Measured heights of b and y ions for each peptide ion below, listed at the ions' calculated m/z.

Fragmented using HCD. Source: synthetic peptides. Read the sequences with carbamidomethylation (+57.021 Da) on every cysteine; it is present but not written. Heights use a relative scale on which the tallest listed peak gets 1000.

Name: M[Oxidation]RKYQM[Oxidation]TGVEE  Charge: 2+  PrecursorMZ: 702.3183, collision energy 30
148.0604 = 80 [y1]
277.1030 = 270 [y2]
304.1438 = 120 [b2]
376.1714 = 50 [y3]
432.2387 = 50 [b3]
435.7017 = 60 [b6++]
486.2255 = 50 [b7++]
514.7363 = 310 [b8++]
564.2704 = 790 [b9++]
595.3021 = 200 [b4]
628.7917 = 1000 [b10++]
681.2760 = 60 [y6]
723.3607 = 250 [b5]
870.3961 = 200 [b6]
971.4437 = 120 [b7]
1028.4652 = 100 [b8]
1100.4928 = 50 [y9]
1127.5336 = 210 [b9]

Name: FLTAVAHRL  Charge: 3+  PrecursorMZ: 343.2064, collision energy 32
132.1019 = 30 [y1]
213.1346 = 90 [y3++]
248.6532 = 100 [y4++]
261.1598 = 40 [b2]
288.2030 = 100 [y2]
298.1874 = 100 [y5++]
333.7059 = 50 [y6++]
362.2074 = 20 [b3]
384.2298 = 60 [y7++]
425.2619 = 360 [y3]
496.2990 = 1000 [y4]
595.3674 = 520 [y5]
666.4045 = 320 [y6]
767.4523 = 110 [y7]

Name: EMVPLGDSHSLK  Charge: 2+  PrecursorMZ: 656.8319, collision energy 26
147.1128 = 20 [y1]
261.0904 = 420 [b2]
360.1588 = 150 [b3]
477.2562 = 750 [y9++]
526.7904 = 200 [y10++]
571.3198 = 30 [y5]
686.3468 = 20 [y6]
743.3682 = 120 [y7]
856.4523 = 50 [y8]
953.5051 = 1000 [y9]
1052.5735 = 50 [y10]

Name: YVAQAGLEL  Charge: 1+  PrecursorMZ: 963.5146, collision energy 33
261.1445 = 70 [y2]
263.1390 = 1000 [b2]
334.1761 = 540 [b3]
374.2286 = 30 [y3]
462.2347 = 350 [b4]
502.2871 = 60 [y5]
533.2719 = 200 [b5]
590.2933 = 110 [b6]
630.3457 = 30 [y6]
701.3828 = 10 [y7]
703.3774 = 50 [b7]
832.4199 = 20 [b8]

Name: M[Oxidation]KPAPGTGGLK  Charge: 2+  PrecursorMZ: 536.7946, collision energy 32
147.1128 = 30 [y1]
276.1376 = 210 [b2]
315.1845 = 20 [y7++]
317.2183 = 10 [y3]
374.2398 = 30 [y4]
399.2294 = 40 [y9++]
444.2275 = 30 [b4]
463.2769 = 20 [y10++]
475.2875 = 20 [y5]
532.3090 = 20 [y6]
629.3617 = 590 [y7]
700.3988 = 80 [y8]
797.4516 = 1000 [y9]
813.3923 = 10 [b9]
925.5466 = 20 [y10]

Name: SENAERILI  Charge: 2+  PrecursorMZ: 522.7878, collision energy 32
132.1019 = 170 [y1]
217.0819 = 440 [b2]
245.1860 = 110 [y2]
331.1248 = 90 [b3]
344.1565 = 130 [b6++]
400.6985 = 20 [b7++]
402.1619 = 30 [b4]
514.3712 = 110 [y4]
643.4138 = 300 [y5]
687.3057 = 300 [b6]
714.4509 = 370 [y6]
800.3897 = 290 [b7]
828.4938 = 1000 [y7]
913.4738 = 140 [b8]
957.5364 = 10 [y8]

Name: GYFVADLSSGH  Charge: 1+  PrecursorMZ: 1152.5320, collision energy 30
156.0768 = 660 [y1]
213.0982 = 420 [y2]
221.0921 = 150 [b2]
300.1302 = 540 [y3]
368.1605 = 810 [b3]
387.1623 = 1000 [y4]
467.2289 = 250 [b4]
500.2463 = 780 [y5]
538.2660 = 160 [b5]
615.2733 = 530 [y6]
653.2930 = 200 [b6]
686.3104 = 530 [y7]
766.3770 = 160 [b7]
785.3788 = 160 [y8]
932.4472 = 140 [y9]

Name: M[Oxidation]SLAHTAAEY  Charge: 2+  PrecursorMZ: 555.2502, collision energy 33
182.0812 = 1000 [y1]
235.0747 = 160 [b2]
278.6310 = 20 [b5++]
311.1237 = 30 [y2]
329.1549 = 100 [b6++]
348.1588 = 100 [b3]
364.6734 = 140 [b7++]
400.1920 = 80 [b8++]
419.1959 = 60 [b4]
464.7133 = 30 [b9++]
556.2548 = 150 [b5]
657.3025 = 150 [b6]
691.3046 = 40 [y6]
728.3396 = 240 [b7]
762.3417 = 50 [y7]
799.3767 = 440 [b8]
875.4258 = 30 [y8]
928.4193 = 280 [b9]
962.4578 = 40 [y9]

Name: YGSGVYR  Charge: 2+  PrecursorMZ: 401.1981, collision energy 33
175.1190 = 710 [y1]
221.0921 = 160 [b2]
338.1823 = 110 [y2]
437.2507 = 80 [y3]
494.2722 = 210 [y4]
581.3042 = 460 [y5]
638.3256 = 1000 [y6]